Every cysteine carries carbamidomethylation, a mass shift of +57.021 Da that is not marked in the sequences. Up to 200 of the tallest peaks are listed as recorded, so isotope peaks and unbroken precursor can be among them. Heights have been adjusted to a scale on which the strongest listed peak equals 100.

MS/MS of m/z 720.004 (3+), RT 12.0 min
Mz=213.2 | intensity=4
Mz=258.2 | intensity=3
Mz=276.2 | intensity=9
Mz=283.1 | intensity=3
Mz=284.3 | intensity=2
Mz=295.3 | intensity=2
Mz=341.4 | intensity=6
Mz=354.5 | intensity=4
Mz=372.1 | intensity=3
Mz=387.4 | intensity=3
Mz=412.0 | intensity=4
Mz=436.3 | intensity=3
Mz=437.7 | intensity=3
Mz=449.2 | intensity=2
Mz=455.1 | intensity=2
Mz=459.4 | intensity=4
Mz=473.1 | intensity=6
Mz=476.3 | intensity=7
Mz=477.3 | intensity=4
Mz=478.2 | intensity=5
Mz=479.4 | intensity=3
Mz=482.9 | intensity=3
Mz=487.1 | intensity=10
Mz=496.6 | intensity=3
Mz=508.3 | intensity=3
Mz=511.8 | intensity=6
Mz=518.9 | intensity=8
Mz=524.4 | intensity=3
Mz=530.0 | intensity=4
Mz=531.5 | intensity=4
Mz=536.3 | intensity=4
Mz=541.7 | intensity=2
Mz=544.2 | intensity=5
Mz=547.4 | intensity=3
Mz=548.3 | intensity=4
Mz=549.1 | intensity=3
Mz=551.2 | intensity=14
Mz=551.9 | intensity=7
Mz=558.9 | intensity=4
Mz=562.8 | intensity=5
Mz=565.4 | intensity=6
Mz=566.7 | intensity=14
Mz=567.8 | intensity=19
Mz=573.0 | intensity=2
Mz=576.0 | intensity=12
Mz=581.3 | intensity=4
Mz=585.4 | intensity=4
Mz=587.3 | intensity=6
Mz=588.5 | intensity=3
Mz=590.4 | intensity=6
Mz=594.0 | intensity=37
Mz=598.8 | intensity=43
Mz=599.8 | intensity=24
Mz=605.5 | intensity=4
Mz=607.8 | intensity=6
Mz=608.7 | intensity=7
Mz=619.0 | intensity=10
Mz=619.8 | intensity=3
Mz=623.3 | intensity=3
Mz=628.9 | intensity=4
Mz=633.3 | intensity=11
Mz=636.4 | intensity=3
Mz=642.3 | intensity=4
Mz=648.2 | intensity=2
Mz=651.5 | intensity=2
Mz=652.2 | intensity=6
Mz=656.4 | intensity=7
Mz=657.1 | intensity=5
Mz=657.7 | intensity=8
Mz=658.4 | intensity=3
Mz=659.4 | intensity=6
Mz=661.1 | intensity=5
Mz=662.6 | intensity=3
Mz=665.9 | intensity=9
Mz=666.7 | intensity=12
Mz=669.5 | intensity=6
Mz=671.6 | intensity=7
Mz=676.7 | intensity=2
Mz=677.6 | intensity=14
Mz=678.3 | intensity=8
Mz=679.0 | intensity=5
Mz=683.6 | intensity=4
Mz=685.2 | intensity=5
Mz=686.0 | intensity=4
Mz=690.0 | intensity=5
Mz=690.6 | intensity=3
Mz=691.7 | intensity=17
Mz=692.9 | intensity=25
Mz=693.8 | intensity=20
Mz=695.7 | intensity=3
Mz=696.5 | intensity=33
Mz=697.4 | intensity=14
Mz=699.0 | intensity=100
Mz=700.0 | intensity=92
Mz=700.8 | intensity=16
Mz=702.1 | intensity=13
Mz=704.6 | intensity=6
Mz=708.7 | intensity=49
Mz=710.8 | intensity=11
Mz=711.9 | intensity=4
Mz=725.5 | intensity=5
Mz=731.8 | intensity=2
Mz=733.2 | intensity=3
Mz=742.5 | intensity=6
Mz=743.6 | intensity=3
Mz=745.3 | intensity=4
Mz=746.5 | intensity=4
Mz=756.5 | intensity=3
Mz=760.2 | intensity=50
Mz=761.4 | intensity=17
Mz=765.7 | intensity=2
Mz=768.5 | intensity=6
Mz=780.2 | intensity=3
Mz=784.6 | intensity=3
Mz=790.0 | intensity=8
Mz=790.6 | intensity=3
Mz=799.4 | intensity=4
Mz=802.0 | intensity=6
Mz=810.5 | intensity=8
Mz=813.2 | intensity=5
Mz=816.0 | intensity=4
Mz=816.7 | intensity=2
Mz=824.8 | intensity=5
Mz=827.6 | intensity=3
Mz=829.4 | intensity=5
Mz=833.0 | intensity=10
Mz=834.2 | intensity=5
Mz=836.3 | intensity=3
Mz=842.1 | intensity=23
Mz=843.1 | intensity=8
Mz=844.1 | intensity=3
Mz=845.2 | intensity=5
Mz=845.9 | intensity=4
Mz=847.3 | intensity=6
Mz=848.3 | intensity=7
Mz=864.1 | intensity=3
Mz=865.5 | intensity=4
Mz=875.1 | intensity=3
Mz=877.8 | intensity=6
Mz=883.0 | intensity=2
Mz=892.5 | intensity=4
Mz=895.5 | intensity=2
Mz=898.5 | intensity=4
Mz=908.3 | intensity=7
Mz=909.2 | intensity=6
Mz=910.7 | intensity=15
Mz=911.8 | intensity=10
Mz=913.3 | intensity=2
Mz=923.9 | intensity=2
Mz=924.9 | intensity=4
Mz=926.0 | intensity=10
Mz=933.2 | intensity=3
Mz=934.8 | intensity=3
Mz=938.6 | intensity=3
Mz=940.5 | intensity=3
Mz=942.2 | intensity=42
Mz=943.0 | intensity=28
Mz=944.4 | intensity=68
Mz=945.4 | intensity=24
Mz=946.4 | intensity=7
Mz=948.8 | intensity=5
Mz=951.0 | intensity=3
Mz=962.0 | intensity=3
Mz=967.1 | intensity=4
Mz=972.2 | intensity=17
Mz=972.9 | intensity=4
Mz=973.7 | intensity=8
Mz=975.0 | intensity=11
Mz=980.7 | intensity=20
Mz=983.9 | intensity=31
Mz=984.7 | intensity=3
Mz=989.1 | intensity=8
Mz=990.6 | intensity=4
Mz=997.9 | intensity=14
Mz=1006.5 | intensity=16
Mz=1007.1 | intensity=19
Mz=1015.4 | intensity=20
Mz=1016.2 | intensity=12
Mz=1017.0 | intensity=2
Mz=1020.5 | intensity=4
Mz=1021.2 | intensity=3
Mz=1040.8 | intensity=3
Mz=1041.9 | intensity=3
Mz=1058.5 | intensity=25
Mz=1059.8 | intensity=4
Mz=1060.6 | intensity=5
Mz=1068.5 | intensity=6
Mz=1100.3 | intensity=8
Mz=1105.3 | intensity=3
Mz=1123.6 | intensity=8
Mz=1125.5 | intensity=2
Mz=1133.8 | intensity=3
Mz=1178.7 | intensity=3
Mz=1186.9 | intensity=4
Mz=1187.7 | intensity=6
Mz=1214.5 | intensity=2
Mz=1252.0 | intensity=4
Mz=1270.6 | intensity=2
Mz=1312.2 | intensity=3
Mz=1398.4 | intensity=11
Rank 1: KAM[+15.9949]EFHPDKNPGNAEAEEK
Match confidence: secure
Modifications: oxidation on M3
Matched intensity: 25%
Bond coverage: 8 of 18
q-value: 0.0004
Precursor neutral mass: 2156.990 Da
Order not fixed by the main ion series: A2-F5, P7-D8, G12-E17, E18-K19
Identified fragments: 276.2 (y2), 551.2 (b9++), 594.0 (y11++), 598.8 (b10-H2O++ or y16-H2O+++), 623.3 (b5), 677.6 (y18+++), 760.2 (b6), 761.4 (b6 isotope), 833.0 (b15-H2O++ or y15-H2O++), 842.1 (y15++ or b15++), 847.3 (y8), 942.2 (b17++), 944.4 (y9), 945.4 (y9 isotope), 972.2 (b8), 1006.5 (b18++ or y18-H2O++), 1015.4 (y18++), 1058.5 (y10), 1100.3 (b9), 1214.5 (b10)

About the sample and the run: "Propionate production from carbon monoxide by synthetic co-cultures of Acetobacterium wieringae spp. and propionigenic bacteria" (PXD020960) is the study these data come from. Species listed for the study: Acetobacterium wieringae and Anaerotignum neopropionicum DSM 3847. The study asks how a synthetic co-culture of the carboxydotrophic acetogen Acetobacterium wieringae strain JM and the propionigenic Anaerotignum neopropionicum converts carbon monoxide into propionate. Co-cultures grown on CO with acetate were sampled for proteomics at the acetogenic phase (day 4) and at later propionigenic phases (days 11 and 15); gel lanes were cut into slices and measured separately. The enzyme used for digestion was trypsin. The fragmentation method was CID, and the measurements were made on LTQ Orbitrap. Fragment m/z values are accurate only to about 0.5.